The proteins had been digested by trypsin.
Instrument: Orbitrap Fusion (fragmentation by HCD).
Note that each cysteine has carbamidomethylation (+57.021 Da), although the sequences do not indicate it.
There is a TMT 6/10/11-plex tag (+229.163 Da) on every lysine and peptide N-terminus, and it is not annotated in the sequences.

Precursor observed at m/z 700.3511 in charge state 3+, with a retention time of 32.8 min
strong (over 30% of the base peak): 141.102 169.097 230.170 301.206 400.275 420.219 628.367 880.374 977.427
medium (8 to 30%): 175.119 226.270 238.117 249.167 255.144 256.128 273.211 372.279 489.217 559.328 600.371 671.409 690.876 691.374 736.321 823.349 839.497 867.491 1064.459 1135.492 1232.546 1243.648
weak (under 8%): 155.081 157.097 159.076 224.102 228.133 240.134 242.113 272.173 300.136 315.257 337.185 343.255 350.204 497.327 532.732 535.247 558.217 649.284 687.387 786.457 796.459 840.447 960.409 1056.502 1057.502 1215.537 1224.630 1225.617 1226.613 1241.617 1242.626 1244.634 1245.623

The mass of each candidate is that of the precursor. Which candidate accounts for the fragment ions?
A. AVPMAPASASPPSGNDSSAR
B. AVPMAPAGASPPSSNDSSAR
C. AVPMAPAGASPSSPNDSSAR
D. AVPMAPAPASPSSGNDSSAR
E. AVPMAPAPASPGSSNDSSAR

E: AVPMAPAPASPGSSNDSSAR.

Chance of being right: 99%
Annotation: 175.119 is y1; 420.219 is y4; 535.247 is y5; 649.284 is y6; 736.321 is y7; 823.349 is y8; 880.374 is y9; 977.427 is y10; 489.217 is y10^2; 1064.459 is y11; 532.732 is y11^2; 1135.492 is y12; 1232.546 is y13; 301.206 is b1; 400.275 is b2; 497.327 is b3; 628.367 is b4; 796.459 is b6; 867.491 is b7; 273.211 is a1; 372.279 is a2; 600.371 is a4; 839.497 is a7; 141.102 is internal-AP-CO; 155.081 is internal-PG; 159.076 is internal-AS; 169.097 is internal-AP; 224.102 is internal-SPG-H2O; 238.117 is internal-PAS-H2O; 240.134 is internal-APA; 242.113 is internal-SPG; 256.128 is internal-PAS; 300.136 is internal-PMA; 337.185 is internal-APAP; 558.217 is internal-PGSSND; 230.170 is tag ion